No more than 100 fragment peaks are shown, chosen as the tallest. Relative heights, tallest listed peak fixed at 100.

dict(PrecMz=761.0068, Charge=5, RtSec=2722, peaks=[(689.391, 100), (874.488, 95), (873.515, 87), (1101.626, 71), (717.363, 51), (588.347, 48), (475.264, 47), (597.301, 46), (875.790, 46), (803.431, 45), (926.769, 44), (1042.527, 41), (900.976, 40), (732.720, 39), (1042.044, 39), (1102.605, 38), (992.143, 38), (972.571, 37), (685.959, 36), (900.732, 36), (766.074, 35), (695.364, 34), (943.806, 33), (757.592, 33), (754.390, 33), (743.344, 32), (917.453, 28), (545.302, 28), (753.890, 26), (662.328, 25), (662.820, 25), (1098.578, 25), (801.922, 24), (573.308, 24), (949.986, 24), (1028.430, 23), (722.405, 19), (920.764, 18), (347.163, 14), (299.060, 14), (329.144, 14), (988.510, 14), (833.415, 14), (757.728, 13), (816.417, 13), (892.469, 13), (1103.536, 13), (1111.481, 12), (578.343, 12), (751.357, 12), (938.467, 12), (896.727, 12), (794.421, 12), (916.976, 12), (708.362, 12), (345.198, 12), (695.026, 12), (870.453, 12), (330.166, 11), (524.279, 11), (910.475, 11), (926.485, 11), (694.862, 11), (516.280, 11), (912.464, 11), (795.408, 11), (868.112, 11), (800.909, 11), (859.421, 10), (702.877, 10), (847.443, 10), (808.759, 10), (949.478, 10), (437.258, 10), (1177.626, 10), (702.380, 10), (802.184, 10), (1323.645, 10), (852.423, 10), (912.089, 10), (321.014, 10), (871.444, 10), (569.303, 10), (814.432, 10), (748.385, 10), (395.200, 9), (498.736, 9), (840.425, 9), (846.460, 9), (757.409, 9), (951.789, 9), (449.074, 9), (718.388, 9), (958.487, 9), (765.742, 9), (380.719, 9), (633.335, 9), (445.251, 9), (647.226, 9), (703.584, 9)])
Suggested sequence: TTSGIHPKNIQSLEVIGKGTHC(+57.02)NQVEVIATLKDGR, probability 99%
Modifications: carbamidomethylation on C22 | Theoretical neutral mass: 3800.0003 Da | Precursor error: -0.7 ppm | Explained intensity: 43% | Bond coverage: 18 of 34 | From protein: Platelet basic protein (PPBP, P02775) | Protein positions: 68-102 | Protein's organism: Homo sapiens | Precursor neutral mass: 3799.998 Da
Marked peaks: b4-H2O at 329.14 | int SLE at 330.17 | y6²⁺ at 345.20 | b4 at 347.16 | y7²⁺ at 380.72 | int SGIH at 395.20 | y8²⁺ at 437.26 | y4 at 475.26 | b10-H2O²⁺ at 516.28 | a6 at 569.30 | y5 at 588.35 | b6 at 597.30 | y17³⁺ at 633.34 | y6 at 689.39 | y19³⁺ at 695.03 | y20³⁺ at 732.72 | b14²⁺ at 753.89 | b14²⁺ M+1 at 754.39 | precursor-H2O⁵⁺ at 757.41 | precursor-NH3⁵⁺ at 757.59 | y21³⁺ at 765.74 | b15-H2O²⁺ at 794.42 | y14²⁺ at 801.92 | b15²⁺ at 803.43 | y22³⁺ at 808.76 | y23³⁺ at 846.46 | y15²⁺ at 870.45 | y8 at 873.52 | y16-NH3²⁺ at 912.46 | b26³⁺ at 943.81 | y17²⁺ at 949.48 | y9 at 972.57 | y19²⁺ at 1042.04 | y20²⁺ at 1098.58 | y10 at 1101.63 | b11 at 1177.63

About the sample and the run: Organism(s): Homo sapiens. Proteolysis was carried out with trypsin. Fragmentation: HCD.